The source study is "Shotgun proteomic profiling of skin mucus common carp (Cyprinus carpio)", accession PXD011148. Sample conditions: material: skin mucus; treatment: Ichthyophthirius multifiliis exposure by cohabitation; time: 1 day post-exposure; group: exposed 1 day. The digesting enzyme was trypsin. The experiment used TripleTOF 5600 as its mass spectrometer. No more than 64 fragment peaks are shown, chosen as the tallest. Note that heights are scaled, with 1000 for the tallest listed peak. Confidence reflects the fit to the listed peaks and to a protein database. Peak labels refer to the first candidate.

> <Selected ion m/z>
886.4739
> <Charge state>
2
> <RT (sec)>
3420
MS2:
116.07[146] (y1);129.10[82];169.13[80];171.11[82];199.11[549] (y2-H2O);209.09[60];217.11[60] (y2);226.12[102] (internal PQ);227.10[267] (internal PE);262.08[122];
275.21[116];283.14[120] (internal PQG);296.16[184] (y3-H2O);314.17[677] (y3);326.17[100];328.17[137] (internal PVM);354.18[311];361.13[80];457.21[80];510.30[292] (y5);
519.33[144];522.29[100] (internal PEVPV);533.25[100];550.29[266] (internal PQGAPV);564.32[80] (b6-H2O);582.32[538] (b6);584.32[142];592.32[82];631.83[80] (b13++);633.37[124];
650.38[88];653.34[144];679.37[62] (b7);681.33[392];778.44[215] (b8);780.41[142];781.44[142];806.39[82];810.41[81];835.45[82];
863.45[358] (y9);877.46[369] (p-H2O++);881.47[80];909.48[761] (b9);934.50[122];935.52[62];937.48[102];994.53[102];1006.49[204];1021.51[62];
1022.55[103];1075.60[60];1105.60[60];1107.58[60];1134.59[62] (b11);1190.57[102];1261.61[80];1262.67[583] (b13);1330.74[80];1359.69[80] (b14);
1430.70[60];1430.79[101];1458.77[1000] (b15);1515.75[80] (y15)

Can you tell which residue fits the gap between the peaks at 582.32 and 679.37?
They sit 97.05 apart, and that matches proline (P) (residue mass 97.05).

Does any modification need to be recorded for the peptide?
None.

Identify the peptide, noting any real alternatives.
{"GAKPEVPVMPQGAPVPTP": "high"}

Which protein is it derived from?
DNA-(apurinic or apyrimidinic site) lyase (LOC109063295, A0A8C1WA32), residues 249 to 266; number of other genes with the same peptide: 4.